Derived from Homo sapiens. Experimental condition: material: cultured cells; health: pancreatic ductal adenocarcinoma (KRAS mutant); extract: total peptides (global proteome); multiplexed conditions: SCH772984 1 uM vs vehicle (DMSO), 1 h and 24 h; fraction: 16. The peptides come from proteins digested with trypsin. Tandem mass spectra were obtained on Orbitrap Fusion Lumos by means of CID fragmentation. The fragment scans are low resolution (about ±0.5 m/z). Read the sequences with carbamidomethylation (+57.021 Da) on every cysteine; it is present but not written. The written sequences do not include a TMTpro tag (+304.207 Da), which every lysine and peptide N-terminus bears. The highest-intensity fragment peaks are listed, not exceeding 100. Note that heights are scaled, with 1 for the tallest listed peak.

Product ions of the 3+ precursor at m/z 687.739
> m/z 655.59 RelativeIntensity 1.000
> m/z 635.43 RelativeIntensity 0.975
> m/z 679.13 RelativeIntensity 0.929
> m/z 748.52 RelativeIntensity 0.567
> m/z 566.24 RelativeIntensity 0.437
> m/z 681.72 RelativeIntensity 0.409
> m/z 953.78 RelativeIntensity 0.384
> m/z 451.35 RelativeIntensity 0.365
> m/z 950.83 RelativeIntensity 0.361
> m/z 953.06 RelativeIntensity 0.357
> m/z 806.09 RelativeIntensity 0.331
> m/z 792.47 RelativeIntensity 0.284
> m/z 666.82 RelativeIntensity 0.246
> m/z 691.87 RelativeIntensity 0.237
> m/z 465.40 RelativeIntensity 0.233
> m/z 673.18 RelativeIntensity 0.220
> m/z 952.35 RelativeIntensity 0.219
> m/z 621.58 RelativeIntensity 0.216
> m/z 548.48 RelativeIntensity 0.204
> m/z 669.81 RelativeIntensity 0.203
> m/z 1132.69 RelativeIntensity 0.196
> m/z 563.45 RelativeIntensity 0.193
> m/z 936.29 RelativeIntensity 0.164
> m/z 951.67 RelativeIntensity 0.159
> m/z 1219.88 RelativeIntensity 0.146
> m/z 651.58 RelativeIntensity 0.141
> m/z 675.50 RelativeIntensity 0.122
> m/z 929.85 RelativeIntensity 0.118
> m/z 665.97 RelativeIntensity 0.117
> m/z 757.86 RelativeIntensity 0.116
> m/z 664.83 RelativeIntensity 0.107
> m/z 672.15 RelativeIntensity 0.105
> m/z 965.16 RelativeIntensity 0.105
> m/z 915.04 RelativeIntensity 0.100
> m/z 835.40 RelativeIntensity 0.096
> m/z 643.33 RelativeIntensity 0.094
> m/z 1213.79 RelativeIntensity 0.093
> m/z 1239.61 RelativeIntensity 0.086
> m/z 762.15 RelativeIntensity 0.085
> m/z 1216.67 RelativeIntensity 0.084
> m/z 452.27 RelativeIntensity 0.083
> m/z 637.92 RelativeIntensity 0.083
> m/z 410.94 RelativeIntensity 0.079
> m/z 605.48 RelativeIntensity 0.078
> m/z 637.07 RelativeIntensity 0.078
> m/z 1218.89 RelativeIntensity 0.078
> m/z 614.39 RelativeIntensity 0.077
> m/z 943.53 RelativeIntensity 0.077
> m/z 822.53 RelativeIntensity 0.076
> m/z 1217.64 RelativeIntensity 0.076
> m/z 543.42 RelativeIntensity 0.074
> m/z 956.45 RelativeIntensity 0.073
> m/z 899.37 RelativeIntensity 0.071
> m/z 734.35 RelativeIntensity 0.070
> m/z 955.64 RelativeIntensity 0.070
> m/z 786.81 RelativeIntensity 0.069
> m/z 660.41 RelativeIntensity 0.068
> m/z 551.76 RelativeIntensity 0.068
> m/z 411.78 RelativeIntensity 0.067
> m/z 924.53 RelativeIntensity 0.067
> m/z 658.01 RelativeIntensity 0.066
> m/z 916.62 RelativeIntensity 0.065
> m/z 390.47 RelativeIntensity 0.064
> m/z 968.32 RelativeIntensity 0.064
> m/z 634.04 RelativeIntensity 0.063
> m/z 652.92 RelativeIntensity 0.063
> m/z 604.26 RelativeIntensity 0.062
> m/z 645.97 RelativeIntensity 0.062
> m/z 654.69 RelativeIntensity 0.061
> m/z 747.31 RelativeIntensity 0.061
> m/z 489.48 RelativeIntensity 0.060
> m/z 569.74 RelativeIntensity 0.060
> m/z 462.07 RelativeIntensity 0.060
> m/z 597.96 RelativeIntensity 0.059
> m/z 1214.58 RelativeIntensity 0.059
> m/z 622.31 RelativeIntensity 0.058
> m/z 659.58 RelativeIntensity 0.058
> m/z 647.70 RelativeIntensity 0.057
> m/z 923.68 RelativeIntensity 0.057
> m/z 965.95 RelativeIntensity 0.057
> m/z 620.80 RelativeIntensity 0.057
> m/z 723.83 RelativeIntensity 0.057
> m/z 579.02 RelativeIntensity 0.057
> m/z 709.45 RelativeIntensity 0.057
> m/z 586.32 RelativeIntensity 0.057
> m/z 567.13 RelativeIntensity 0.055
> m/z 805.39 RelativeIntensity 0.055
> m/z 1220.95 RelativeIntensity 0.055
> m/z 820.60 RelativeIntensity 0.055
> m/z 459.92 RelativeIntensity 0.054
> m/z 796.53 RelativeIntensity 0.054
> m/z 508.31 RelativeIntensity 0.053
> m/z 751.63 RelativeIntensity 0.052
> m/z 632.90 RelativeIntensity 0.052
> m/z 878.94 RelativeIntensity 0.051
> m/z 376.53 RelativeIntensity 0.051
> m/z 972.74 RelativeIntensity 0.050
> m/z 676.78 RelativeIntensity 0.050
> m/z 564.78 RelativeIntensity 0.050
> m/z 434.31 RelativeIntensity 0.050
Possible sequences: {"AIVSCTPVHLIDK": "almost certain"}
Formula: C80[13C]14H159N19[15N]4O25S | Calculated mass: 2060.1949 Da | Share of listed intensity explained: 39% | Backbone bonds with an ion: 8 of 12 | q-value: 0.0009 | From protein: Ras-related protein Rab-40C (RAB40C, Q96S21) | Location: 199-211 | Organism: Homo sapiens | Neutral mass: 2060.195 Da | Order taken from the database: A1-S4, P7-V8
Fragment annotation:
m/z 635.43: b9++
m/z 679.13: y3
m/z 748.52: b11++
m/z 566.24: y2
m/z 681.72: precursor-H2O+++
m/z 451.35: y1
m/z 806.09: b12++
m/z 792.47: y4
m/z 691.87: b10++
m/z 465.40: y5++
m/z 1132.69: b8
m/z 563.45: y7++
m/z 936.29: b6
m/z 675.50: b4
m/z 835.40: b5
m/z 452.27: y1 isotope
m/z 567.13: y2 isotope